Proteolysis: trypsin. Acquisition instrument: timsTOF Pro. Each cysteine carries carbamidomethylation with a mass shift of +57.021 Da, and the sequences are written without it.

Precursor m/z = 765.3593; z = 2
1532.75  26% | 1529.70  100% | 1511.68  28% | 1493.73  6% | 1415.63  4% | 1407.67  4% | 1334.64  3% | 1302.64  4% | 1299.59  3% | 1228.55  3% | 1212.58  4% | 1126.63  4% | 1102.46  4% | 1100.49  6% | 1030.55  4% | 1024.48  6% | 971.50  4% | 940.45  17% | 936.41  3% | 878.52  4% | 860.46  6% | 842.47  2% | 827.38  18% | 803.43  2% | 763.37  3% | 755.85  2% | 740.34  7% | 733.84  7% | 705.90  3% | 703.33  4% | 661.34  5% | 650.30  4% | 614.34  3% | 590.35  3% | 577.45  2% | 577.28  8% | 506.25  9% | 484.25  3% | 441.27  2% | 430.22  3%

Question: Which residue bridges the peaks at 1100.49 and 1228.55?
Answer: Difference 128.06, in line with glutamine (Q) (residue mass 128.06).

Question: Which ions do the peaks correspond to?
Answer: 1529.70 p, 827.38 y7, 940.45 y8, 506.25 y4, 577.28 y5, 740.34 y6, 1100.49 y9, 1024.48 b9, 703.33 b6, 650.30 y11++, 1299.59 y11, 1228.55 y10, 430.22 b4, 936.41 b8-NH3

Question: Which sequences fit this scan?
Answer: MVAQCLSYAPM[Oxidation]SR
How sure: fairly confident